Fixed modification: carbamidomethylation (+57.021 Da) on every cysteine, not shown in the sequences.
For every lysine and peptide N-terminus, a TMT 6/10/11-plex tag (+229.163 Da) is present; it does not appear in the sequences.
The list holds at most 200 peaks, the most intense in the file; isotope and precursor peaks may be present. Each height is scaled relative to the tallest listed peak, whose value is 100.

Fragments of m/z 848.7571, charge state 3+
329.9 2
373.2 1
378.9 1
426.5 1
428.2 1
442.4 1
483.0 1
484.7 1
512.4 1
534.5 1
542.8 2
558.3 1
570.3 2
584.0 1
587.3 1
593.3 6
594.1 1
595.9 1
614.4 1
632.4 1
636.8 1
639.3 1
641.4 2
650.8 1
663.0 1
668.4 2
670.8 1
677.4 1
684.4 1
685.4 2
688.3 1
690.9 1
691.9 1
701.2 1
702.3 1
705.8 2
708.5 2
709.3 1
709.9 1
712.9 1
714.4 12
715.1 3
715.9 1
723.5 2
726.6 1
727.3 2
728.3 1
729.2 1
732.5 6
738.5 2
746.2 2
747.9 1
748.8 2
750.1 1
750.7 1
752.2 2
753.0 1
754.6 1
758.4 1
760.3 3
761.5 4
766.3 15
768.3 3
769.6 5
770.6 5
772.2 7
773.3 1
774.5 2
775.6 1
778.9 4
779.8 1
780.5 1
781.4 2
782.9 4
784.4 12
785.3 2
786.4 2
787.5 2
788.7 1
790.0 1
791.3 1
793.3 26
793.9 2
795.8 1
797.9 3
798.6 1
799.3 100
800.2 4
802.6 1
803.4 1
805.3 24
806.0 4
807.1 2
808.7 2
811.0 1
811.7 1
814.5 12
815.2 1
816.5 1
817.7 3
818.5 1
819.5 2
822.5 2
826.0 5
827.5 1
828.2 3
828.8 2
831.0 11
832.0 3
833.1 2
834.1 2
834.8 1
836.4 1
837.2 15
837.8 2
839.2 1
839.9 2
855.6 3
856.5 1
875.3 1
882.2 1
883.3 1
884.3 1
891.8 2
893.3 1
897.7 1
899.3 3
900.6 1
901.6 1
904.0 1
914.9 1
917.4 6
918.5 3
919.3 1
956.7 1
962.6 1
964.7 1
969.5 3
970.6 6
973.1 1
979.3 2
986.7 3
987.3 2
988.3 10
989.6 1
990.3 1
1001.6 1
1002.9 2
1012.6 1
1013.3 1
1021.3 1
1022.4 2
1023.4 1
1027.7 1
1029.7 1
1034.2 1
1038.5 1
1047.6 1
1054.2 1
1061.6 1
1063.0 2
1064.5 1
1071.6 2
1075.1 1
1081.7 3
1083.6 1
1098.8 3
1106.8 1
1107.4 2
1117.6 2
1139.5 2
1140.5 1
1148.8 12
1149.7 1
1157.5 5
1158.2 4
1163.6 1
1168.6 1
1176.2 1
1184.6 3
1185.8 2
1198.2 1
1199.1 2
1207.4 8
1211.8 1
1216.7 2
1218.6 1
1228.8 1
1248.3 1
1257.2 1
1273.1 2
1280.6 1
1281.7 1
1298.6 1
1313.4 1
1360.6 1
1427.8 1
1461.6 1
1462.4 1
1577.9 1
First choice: no confident match

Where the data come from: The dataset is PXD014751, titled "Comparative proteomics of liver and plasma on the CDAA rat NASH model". The analysed material came from Rattus norvegicus. The sample: strain: Han Wistar (RjHan:WI); time: 12 weeks on diet; diet: CDAA and CSAA animals mixed in one TMT plex. Protein cleavage by trypsin. Setup: Orbitrap Fusion Lumos, CID. Fragment masses are of low resolution, good to about 0.5 m/z.